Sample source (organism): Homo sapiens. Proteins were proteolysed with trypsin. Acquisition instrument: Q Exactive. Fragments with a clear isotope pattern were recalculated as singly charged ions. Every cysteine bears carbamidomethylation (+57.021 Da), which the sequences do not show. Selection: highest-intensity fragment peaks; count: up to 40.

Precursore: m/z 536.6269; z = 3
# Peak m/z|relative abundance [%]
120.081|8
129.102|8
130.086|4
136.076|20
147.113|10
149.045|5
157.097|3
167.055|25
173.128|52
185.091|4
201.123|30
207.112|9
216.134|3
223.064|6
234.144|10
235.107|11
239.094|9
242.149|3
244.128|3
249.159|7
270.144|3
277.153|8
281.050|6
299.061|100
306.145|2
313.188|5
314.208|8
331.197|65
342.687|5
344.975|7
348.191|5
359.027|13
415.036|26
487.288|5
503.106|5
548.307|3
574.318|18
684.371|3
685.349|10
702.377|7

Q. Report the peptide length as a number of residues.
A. A total of 16 residues.

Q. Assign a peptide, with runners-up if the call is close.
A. SLIYAASSLQSGVPSK
Certainty: 99%

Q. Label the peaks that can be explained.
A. y1-H2O = 129.102; y1-NH3 = 130.086; imm. Y = 136.076; y1 = 147.113; y3-H2O++ = 157.097; a2 = 173.128; int. PS = 185.091; b2 = 201.123; int. YA-CO = 207.112; y2-H2O = 216.134; y2 = 234.144; int. YA = 235.107; int. LQ = 242.149; int. SGV = 244.128; int. IY-CO = 249.159; int. IY = 277.153; int. YAA = 306.145; y3-H2O = 313.188; b3 = 314.208; y3 = 331.197; y7-H2O++ = 342.687; int. IYA = 348.191; y5 = 487.288; b5 = 548.307; y6 = 574.318; y7-H2O = 684.371; y7-NH3 = 685.349; y7 = 702.377